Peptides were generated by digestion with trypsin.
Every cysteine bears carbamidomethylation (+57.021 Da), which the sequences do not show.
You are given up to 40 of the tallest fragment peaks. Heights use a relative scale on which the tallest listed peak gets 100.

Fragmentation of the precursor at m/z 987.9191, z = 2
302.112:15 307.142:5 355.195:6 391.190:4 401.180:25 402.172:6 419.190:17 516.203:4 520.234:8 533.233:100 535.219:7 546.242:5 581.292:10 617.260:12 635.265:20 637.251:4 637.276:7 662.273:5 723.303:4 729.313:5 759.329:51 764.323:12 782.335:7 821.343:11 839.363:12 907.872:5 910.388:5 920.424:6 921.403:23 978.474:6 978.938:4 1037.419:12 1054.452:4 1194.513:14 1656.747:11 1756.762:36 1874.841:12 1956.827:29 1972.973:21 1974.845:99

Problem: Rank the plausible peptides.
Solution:
- SMTVDTFGVDYPEPEKC (secure)

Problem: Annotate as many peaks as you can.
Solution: 302.11 is b3-H2O, 307.14 is y2, 355.20 is int PEK, 401.18 is b4-H2O, 419.19 is b4, 516.20 is b5-H2O, 533.23 is y4, 581.29 is int PEPEK, 617.26 is b6-H2O, 635.27 is b6, 662.27 is y5, 759.33 is y6, 764.32 is b7-H2O, 782.34 is b7, 821.34 is b8-H2O, 839.36 is b8, 1037.42 is y8, 1756.76 is y15, 1974.85 is precursor

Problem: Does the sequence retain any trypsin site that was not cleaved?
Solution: missed=1; after K16.

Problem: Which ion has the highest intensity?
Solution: The peak at m/z 533.233 is the ion y4, which here means the last 4 residues (PEKC), charge 1+.